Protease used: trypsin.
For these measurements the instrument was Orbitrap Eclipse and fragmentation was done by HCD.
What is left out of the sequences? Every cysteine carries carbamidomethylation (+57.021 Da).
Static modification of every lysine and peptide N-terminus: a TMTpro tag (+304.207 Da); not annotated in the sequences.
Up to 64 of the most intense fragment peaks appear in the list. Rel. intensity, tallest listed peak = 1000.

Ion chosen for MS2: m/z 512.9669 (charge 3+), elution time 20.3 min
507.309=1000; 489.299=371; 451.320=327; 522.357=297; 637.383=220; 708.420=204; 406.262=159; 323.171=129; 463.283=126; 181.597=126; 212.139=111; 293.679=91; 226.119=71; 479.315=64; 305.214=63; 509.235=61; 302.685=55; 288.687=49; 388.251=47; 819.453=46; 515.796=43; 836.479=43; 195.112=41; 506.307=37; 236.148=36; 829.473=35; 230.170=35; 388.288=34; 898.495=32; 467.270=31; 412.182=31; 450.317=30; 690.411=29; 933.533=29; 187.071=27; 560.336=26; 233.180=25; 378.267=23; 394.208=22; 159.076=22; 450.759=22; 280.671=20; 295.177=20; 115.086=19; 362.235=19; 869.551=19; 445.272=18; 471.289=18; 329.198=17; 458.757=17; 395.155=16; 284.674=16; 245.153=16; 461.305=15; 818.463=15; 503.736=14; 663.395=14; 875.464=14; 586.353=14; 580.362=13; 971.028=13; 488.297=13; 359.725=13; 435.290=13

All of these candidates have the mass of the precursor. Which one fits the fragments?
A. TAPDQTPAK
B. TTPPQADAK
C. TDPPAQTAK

TTPPQADAK, listed as B.

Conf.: high, 99%
Ion assignments:
ion	m/z
int AD-CO	159.076
int AD	187.071
int PP	195.112
int PQ	226.119
intact tag	305.214
int PPQ	323.171
a1	378.267
int PPQA	394.208
b1	406.262
int PQAD	412.182
y1	451.320
y6-NH3++	458.757
y6++	467.270
a2	479.315
b2-H2O	489.299
b2	507.309
int PPQAD	509.235
y7++	515.796
y2	522.357
b3-H2O	586.353
y3	637.383
y4-H2O	690.411
y4	708.420
y5-H2O	818.463
y5-NH3	819.453
b5	829.473
y5	836.479
y6	933.533